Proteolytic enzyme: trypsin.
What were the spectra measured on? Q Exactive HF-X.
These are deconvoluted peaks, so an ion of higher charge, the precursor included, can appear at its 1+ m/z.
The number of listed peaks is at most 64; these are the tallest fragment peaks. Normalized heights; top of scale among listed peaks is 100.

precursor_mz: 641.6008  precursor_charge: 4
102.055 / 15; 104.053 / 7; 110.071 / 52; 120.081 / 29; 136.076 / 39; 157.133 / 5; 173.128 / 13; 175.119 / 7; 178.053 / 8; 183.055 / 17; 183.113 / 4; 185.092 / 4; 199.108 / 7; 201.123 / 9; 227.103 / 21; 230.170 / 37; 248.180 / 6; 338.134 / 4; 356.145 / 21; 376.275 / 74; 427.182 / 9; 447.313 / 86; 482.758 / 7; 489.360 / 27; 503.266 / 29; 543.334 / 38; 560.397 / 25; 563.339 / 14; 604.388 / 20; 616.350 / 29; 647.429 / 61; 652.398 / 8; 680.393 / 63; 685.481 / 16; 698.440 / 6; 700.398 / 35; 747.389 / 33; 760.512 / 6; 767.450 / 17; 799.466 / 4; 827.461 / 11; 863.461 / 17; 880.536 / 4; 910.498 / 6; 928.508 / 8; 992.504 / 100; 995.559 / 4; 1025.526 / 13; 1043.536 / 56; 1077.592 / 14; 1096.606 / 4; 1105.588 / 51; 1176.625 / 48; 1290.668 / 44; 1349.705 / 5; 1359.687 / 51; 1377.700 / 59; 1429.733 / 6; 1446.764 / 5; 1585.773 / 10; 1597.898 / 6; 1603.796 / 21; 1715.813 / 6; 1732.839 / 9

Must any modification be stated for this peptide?
Yes. Reportable: a TMT 6/10/11-plex tag on the N-terminus and a TMT 6/10/11-plex tag on K19.

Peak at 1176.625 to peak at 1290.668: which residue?
The spacing comes out at 114.043. That corresponds to asparagine (N), residue mass 114.043.

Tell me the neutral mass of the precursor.
Neutral mass: 2562.374 Da; formula: (m/z − 1.00728) × 4.

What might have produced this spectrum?
(tmt)-SVFHYEIANSPEEAISLAK(tmt) (prob. 99%)

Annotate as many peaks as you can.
{"376.28": "y1", "447.31": "y2", "560.40": "y3", "647.43": "y4", "760.51": "y5", "563.34": "b3", "700.40": "b4", "863.46": "b5", "992.50": "b6", "1105.59": "b7", "1176.63": "b8", "1290.67": "b9", "1377.70": "b10", "1603.80": "b12", "1732.84": "b13", "1359.69": "b10-H2O", "1585.77": "b12-H2O", "1715.81": "b13-NH3", "1077.59": "a7", "1349.71": "a10", "173.13": "internal-IS-CO", "183.11": "internal-IS-H2O", "185.09": "internal-SP", "199.11": "internal-PE-CO", "201.12": "internal-IS", "227.10": "internal-PE", "338.13": "internal-PEE-H2O", "356.15": "internal-PEE", "427.18": "internal-PEEA", "102.06": "imm. E", "110.07": "imm. H", "120.08": "imm. F", "136.08": "imm. Y", "230.17": "intact tag"}

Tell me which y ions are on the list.
y1, y2, y3, y4 and y5.

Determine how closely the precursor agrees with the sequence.
Theoretical m/z = 641.6007, thus error = +0.2 ppm.

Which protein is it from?
14-3-3 protein sigma (SFN, P31947), residues 177 to 195.